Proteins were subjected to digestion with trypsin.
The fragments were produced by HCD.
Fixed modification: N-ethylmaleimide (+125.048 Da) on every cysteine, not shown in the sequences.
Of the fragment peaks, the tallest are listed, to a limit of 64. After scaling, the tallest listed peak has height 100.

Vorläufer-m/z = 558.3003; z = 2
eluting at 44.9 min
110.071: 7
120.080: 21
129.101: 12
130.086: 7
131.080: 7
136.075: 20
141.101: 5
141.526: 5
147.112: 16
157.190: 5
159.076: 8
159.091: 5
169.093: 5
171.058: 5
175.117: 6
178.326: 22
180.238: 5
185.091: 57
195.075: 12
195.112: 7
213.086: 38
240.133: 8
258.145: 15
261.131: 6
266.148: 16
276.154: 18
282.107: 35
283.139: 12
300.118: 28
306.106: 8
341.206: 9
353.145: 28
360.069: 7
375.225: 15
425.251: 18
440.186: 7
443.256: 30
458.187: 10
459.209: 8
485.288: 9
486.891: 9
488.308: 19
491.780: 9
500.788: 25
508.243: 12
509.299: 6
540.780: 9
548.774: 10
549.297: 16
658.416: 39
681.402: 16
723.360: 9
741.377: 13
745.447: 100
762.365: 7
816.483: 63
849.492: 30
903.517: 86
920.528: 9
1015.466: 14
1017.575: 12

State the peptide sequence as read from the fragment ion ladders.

Charge 2+ and m/z 558.3003 put the neutral mass of the precursor at 1114.586 Da.

In the y series, reading runs from the C-terminus and begins at water plus a proton (19.018):
y1 147.112: +128.094 = K
y2 276.154: +129.042 = E
y3 375.225: +99.071 = V
y4 488.308: +113.083 = L/I
y6 658.416: +170.108 = a gap that could be A + V, or G + L/I
y7 745.447: +87.031 = S
y8 816.483: +71.036 = A
y9 903.517: +87.034 = S
Difference between MH+ and the last y ion: 212.08 = a gap that could be D + P

Starting from a proton (1.007), the b series reads from the N-terminus:
b2 213.086: +212.079 = a gap that could be D + P
b3 300.118: +87.032 = S
b5 458.187: +158.069 = a gap that could be A + S, or G + T
b? 741.377: +283.190 = an unresolved gap
MH+ minus water minus the last b ion: 356.21 = an unresolved gap

Combined: [gap 212.079]SAS[gap 170.108]LVEK. These steps give only the mass of each gap. L stands for leucine or isoleucine, which have the same mass.

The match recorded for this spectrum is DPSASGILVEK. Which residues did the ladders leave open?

- DP: calculated 212.080, observed 212.079
- GI: calculated 170.106, observed 170.108
The whole peptide comes to 1114.587 Da, against 1114.586 measured.

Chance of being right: 99%
Fragment matches: 129.101 -> y1-H2O; 130.086 -> y1-NH3; 131.080 -> int SA-CO; 147.112 -> y1; 159.076 -> int SA; 185.091 -> a2; 195.075 -> b2-H2O; 213.086 -> b2; 258.145 -> y2-H2O; 276.154 -> y2; 282.107 -> b3-H2O; 300.118 -> b3; 353.145 -> b4-H2O; 375.225 -> y3; 443.256 -> y9-H2O++; 458.187 -> b5; 488.308 -> y4; 491.780 -> y10-H2O++; 500.788 -> y10++; 549.297 -> prec-H2O++; 658.416 -> y6; 723.360 -> b8-H2O; 741.377 -> b8; 745.447 -> y7; 816.483 -> y8; 903.517 -> y9